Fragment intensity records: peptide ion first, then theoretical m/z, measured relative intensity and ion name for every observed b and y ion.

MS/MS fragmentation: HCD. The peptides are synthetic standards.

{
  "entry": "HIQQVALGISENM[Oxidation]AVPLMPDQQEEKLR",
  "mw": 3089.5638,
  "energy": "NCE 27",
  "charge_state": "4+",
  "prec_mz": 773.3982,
  "peak_list": {"175.119": [13, "y1"],"251.150": [7, "b2"],"288.203": [3, "y2"],"303.672": [5, "b5++"],"339.190": [5, "b6++"],"379.209": [2, "b3"],"395.732": [7, "b7++"],"416.298": [3, "y3"],"424.243": [7, "b8++"],"465.754": [3, "y7++"],"495.257": [3, "y12+++"],"507.267": [7, "b4"],"524.301": [3, "b10++"],"571.794": [22, "y9++"],"606.336": [12, "b5"],"637.314": [13, "y10++"],"677.373": [23, "b6"],"711.010": [3, "y18+++"],"719.361": [18, "b13++"],"742.382": [100, "y12++"],"754.880": [2, "b14++"],"790.457": [22, "b7"],"791.917": [15, "y13++"],"827.435": [13, "y14++"],"829.086": [2, "y22+++"],"847.478": [32, "b8"],"852.941": [2, "b16++"],"900.953": [3, "y15++"],"930.500": [3, "y7"],"957.974": [5, "y16++"],"960.562": [22, "b9"],"1023.529": [5, "b19++"],"1045.527": [3, "y8"],"1047.595": [3, "b10"],"1066.012": [7, "y18++"],"1142.580": [30, "y9"],"1176.637": [3, "b11"],"1273.620": [5, "y10"],"1290.680": [3, "b12"],"1483.757": [18, "y12"]}
}

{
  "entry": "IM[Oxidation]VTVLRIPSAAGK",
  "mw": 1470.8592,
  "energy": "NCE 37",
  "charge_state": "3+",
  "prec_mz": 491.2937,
  "peak_list": {"147.113": [71, "y1"],"204.134": [100, "y2"],"261.127": [44, "b2"],"275.171": [41, "y3"],"346.208": [14, "y4"],"360.195": [6, "b3"],"433.241": [7, "y5"],"456.785": [6, "y9++"],"506.319": [18, "y10++"],"530.293": [39, "y6"],"556.843": [51, "y11++"],"606.377": [46, "y12++"],"643.377": [10, "y7"],"679.895": [10, "y13++"],"799.478": [16, "y8"],"912.562": [34, "y9"],"1011.631": [22, "y10"],"1112.679": [51, "y11"]}
}

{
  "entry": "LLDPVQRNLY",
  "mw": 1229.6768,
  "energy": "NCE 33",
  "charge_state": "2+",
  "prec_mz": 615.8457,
  "peak_list": {"182.081": [13, "y1"],"227.175": [20, "b2"],"295.165": [2, "y2"],"342.202": [14, "b3"],"445.248": [21, "y7++"],"565.309": [7, "y4"],"693.368": [23, "y5"],"792.436": [11, "y6"],"889.489": [100, "y7"],"936.526": [4, "b8"],"1004.516": [39, "y8"],"1117.600": [5, "y9"]}
}

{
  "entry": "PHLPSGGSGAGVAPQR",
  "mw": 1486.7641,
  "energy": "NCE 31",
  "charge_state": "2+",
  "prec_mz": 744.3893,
  "peak_list": {"175.119": [1, "y1"],"235.119": [95, "b2"],"348.203": [25, "b3"],"400.230": [3, "y3"],"471.267": [2, "y4"],"570.791": [5, "y13++"],"627.333": [9, "y14++"],"695.863": [6, "y15++"],"755.416": [2, "y8"],"842.448": [2, "y9"],"899.469": [2, "y10"],"956.491": [3, "y11"],"1043.523": [5, "y12"],"1088.548": [1, "b13"],"1140.576": [100, "y13"],"1253.660": [18, "y14"]}
}

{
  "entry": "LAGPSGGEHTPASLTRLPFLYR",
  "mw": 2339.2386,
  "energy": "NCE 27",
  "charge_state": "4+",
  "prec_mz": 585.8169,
  "peak_list": {"185.128": [15, "b2"],"242.150": [3, "b3"],"478.614": [4, "y12+++"],"540.278": [2, "b7"],"633.372": [4, "y10++"],"639.011": [5, "y17+++"],"668.022": [10, "y18+++"],"668.362": [14, "b20+++"],"668.890": [1, "y11++"],"695.388": [1, "y5"],"700.373": [18, "y19+++"],"717.417": [20, "y12++"],"719.380": [100, "y20+++"],"743.059": [43, "y21+++"],"767.941": [4, "y13++"],"836.470": [5, "y14++"],"900.991": [1, "y15++"],"929.502": [2, "y16++"],"958.013": [3, "y17++"],"1001.529": [3, "y18++"],"1002.039": [4, "b20++"]}
}

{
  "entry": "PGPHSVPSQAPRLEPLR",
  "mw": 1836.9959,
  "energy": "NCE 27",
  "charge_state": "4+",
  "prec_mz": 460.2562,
  "peak_list": {"175.119": [2, "y1"],"195.100": [3, "b4++"],"238.616": [11, "b5++"],"288.150": [8, "b6++"],"385.256": [3, "y3"],"389.193": [5, "b4"],"421.910": [39, "y11+++"],"440.772": [4, "y7++"],"476.225": [7, "b5"],"476.290": [7, "y8++"],"540.320": [9, "y9++"],"575.294": [6, "b6"],"580.988": [3, "y16+++"],"583.836": [19, "y10++"],"632.362": [100, "y11++"],"681.896": [2, "y12++"],"725.412": [2, "y13++"]}
}

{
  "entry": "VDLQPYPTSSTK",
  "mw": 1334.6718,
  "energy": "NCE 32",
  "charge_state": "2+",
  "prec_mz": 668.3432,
  "peak_list": {"147.113": [1, "y1"],"215.103": [18, "b2"],"248.160": [1, "y2"],"310.666": [1, "y6++"],"328.187": [16, "b3"],"335.193": [2, "y3"],"422.225": [5, "y4"],"440.724": [3, "y8++"],"456.245": [4, "b4"],"523.272": [2, "y5"],"620.325": [49, "y6"],"783.388": [8, "y7"],"880.441": [100, "y8"],"1008.500": [1, "y9"],"1121.584": [1, "y10"],"1236.611": [1, "y11"]}
}

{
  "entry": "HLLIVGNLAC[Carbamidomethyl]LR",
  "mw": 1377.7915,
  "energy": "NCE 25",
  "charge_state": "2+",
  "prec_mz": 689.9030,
  "peak_list": {"175.119": [3, "y1"],"251.150": [87, "b2"],"288.203": [2, "y2"],"364.234": [29, "b3"],"448.234": [4, "y3"],"477.318": [32, "b4"],"519.271": [6, "y4"],"576.387": [24, "b5"],"621.374": [2, "y11++"],"632.355": [2, "y5"],"633.408": [3, "b6"],"746.398": [7, "y6"],"747.451": [2, "b7"],"803.419": [44, "y7"],"860.535": [4, "b8"],"902.488": [48, "y8"],"931.572": [3, "b9"],"1015.572": [45, "y9"],"1128.656": [100, "y10"],"1204.687": [2, "b11"],"1241.740": [13, "y11"]}
}

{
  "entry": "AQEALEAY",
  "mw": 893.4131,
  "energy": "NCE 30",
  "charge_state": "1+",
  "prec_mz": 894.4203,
  "peak_list": {"182.081": [9, "y1"],"200.103": [80, "b2"],"253.118": [13, "y2"],"329.146": [100, "b3"],"382.161": [8, "y3"],"400.183": [75, "b4"],"513.267": [27, "b5"],"642.309": [16, "b6"],"695.325": [7, "y6"]}
}